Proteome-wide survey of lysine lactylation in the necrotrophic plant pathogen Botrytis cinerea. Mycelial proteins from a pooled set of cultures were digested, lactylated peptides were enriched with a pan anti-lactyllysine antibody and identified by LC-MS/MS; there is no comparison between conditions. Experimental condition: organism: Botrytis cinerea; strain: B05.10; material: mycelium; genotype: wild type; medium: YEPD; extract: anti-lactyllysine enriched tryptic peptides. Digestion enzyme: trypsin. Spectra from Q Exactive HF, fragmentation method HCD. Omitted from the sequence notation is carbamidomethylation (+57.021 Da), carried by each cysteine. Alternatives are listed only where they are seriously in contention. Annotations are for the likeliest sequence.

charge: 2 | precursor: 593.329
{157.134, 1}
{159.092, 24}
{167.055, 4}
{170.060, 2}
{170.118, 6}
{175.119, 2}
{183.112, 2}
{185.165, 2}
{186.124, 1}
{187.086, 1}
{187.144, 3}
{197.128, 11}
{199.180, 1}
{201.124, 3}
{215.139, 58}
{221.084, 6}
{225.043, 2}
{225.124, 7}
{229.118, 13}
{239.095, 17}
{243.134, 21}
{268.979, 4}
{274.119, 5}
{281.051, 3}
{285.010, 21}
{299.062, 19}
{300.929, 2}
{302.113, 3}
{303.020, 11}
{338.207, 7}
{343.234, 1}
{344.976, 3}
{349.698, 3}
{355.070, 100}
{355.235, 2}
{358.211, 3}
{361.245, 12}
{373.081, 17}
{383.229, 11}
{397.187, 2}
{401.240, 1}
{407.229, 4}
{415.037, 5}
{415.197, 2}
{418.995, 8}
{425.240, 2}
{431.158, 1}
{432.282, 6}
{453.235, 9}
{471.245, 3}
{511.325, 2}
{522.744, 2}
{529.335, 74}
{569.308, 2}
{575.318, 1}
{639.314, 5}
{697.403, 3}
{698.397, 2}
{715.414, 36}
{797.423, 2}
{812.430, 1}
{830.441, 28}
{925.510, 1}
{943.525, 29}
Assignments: 361.245 is y2+, 432.282 is y3+, 529.335 is y4+, 715.414 is y5+, 358.211 is y5++, 830.441 is y6+, 943.525 is y7+, 243.134 is b2+, 471.245 is b4+, 343.234 is y2-H2O+, 511.325 is y4-H2O+, 349.698 is y5-NH3++, 812.430 is y6-H2O+, 925.510 is y7-H2O+, 225.124 is b2-H2O+, 338.207 is b3-H2O+, 453.235 is b4-H2O+, 639.314 is b5-H2O+, 215.139 is a2+, 201.124 is int LD-CO, 229.118 is int LD, 274.119 is int DW-CO, 302.113 is int DW, 383.229 is int PAK[hydroxyisobutyryl], 415.197 is int LDW, 569.308 is int WPAK[hydroxyisobutyryl], 159.092 is W immonium
Proposed sequence: EILDWPAK[hydroxyisobutyryl]K
Assignment confidence: 85%
Runners-up: EILDWPAKK[hydroxyisobutyryl] (5%)
Modifications: hydroxyisobutyrylation on K8; Formula: C56H88N12O16; Theoretical neutral mass: 1184.6441 Da; Intensity explained: 57%; Cleavages seen: 6 of 8; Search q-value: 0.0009; Stretches of unproven order: E1-I2, K8-K9